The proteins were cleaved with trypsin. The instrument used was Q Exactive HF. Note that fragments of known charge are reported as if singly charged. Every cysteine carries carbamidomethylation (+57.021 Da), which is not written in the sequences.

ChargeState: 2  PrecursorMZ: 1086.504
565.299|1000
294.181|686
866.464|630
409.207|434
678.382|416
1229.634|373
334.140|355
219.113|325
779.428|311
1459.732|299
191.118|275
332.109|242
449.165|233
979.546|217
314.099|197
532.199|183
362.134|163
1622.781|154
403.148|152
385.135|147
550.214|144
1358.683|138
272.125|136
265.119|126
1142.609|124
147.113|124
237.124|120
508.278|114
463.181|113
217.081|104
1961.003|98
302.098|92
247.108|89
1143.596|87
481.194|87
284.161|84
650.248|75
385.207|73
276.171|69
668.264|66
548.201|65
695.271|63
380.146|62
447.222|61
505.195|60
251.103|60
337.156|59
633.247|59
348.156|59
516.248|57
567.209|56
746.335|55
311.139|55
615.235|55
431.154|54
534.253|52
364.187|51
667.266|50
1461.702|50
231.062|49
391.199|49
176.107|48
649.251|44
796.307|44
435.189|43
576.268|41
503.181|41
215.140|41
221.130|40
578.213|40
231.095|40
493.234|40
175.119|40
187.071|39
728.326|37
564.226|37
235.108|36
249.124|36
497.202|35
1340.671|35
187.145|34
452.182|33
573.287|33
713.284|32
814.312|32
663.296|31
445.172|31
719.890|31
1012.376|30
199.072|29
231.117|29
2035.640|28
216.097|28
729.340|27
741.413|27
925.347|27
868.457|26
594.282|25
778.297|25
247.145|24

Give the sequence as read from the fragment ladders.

For precursor m/z 1086.504 and charge 2+: neutral mass 2170.993 Da.

Take water plus a proton (19.018) as the start and read the y series from the C-terminus:
y1 147.113: +128.095 = K
y2 294.181: +147.068 = F
y3 409.207: +115.026 = D
y4 508.278: +99.071 = V
y5 565.299: +57.021 = G
y6 678.382: +113.083 = L/I
y7 779.428: +101.046 = T
y8 866.464: +87.036 = S
y9 979.546: +113.082 = L/I
y10 1142.609: +163.063 = Y
y11 1229.634: +87.025 = S
y12 1358.683: +129.049 = E
y13 1459.732: +101.049 = T
y14 1622.781: +163.049 = Y
Gap between the last y ion and the whole peptide (MH+): 549.22 = residues not identified by this step

For the b series, read from the N-terminus and start from a proton (1.007):
b2 219.113: +218.106 = a mass that would fit A + F
b3 334.140: +115.027 = D
b4 449.165: +115.025 = D
b5 550.214: +101.049 = T
b6 713.284: +163.070 = Y

That gives [218.106 Da]DDTYTESYLSTLGVDFK; these steps do not settle the rest. Each L may be isoleucine.

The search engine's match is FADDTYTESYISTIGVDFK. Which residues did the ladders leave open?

The gap of 218.106 is FA, calculated 218.106.
The whole peptide comes to 2170.995 Da, against 2170.993 measured.

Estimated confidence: 99%
Ions assigned:
  147.113 y1+
  187.071 AD internal
  187.145 TI-CO internal
  191.118 a2+
  199.072 DT-H2O internal
  215.140 TI internal
  217.081 DT internal
  219.113 b2+
  231.062 DD internal
  237.124 TY-CO internal
  247.108 TY-H2O internal
  251.103 SY internal
  265.119 TY internal
  272.125 GVD internal
  276.171 y2-H2O+
  294.181 y2+
  302.098 ADD internal
  314.099 DDT-H2O internal
  332.109 DDT internal
  334.140 b3+
  362.134 DTY-H2O internal
  364.187 SYI internal
  380.146 DTY internal
  385.207 IGVD internal
  391.199 y3-H2O+
  403.148 ADDT internal
  409.207 y3+
  431.154 b4-H2O+
  449.165 b4+
  481.194 DTYT internal
  508.278 y4+
  532.199 b5-H2O+
  550.214 b5+
  565.299 y5+
  678.382 y6+
  695.271 b6-H2O+
  713.284 b6+
  779.428 y7+
  796.307 b7-H2O+
  866.464 y8+
  979.546 y9+
  1142.609 y10+
  1229.634 y11+
  1340.671 y12-H2O+
  1358.683 y12+
  1459.732 y13+
  1622.781 y14+